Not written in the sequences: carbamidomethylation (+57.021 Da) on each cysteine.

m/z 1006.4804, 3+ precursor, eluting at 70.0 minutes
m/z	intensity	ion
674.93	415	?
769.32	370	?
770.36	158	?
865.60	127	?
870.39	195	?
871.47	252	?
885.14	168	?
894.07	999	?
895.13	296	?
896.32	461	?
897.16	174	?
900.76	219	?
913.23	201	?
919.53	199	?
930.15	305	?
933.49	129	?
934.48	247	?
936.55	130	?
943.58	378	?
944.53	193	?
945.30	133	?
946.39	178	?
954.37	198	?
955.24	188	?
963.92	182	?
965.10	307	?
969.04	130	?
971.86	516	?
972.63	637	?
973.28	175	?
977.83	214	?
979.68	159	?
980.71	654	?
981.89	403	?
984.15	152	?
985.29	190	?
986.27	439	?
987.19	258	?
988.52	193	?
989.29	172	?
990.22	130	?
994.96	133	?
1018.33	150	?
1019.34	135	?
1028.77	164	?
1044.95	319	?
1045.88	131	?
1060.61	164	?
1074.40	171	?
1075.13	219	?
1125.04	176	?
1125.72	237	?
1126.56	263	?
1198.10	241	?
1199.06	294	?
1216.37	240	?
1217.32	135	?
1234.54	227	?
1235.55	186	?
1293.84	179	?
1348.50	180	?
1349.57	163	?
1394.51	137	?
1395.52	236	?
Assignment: no confident match
Measured neutral mass: 3016.419 Da

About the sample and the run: Digestion was done with trypsin. Fragmentation used: CID. The fragment scans are low resolution (about ±0.5 m/z).